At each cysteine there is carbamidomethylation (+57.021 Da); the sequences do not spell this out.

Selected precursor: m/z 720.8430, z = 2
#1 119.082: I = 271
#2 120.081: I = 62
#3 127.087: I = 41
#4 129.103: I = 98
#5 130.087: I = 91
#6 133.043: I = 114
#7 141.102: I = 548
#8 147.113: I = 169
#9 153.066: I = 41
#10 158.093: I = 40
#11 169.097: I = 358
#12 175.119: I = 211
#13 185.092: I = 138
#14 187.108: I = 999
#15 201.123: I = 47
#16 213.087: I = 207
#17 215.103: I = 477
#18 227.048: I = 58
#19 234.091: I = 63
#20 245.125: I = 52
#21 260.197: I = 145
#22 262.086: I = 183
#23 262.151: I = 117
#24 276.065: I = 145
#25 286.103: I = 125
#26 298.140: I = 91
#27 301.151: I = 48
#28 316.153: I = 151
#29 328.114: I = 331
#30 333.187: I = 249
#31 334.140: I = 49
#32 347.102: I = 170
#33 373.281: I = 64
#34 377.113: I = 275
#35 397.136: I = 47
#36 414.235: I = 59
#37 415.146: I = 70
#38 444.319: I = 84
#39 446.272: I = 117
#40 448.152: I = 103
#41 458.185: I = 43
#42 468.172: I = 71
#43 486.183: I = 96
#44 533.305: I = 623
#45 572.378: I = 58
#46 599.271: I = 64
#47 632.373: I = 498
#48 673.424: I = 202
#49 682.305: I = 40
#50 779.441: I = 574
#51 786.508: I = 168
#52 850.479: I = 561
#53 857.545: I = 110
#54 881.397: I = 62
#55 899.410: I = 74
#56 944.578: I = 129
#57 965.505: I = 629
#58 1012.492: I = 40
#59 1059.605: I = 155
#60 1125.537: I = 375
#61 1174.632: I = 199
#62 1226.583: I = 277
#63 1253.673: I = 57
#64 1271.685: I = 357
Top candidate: DVTCDAFVSIASR
Assignment confidence: 99%
Modifications: only the fixed ones
Precursor error: -0.0 ppm
Residues the ladder does not order: D1-V2
Interpreted peaks: 120.081 is Imm-F | 133.043 is Imm-C(cam) | 158.093 is y(1)-NH3 | 175.119 is y(1) | 187.108 is a(2) | 201.123 is int VT | 215.103 is b(2) | 234.091 is int TC-CO | 245.125 is y(2)-NH3 | 262.086 is int TC | 262.151 is y(2) | 276.065 is int CD | 298.140 is b(3)-H2O | 316.153 is b(3) | 333.187 is y(3) | 334.140 is int DAF | 347.102 is int CDA | 377.113 is int TCD | 446.272 is y(4) | 448.152 is int TCDA | 533.305 is y(5) | 632.373 is y(6) | 779.441 is y(7) | 850.479 is y(8) | 965.505 is y(9) | 1125.537 is y(10) | 1226.583 is y(11)

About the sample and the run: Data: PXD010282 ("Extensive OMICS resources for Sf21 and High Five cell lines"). Species in the dataset: Spodoptera frugiperda and Trichoplusia ni. Conditions of this sample: strain: Sf21; material: cells; extract: tryptic peptides, high pH reversed-phase prefractionated; method: MaxQuant Andromeda peak list, HCD FTMS. Protease used: trypsin. Charge deconvolution was applied to those fragments whose charge was readable.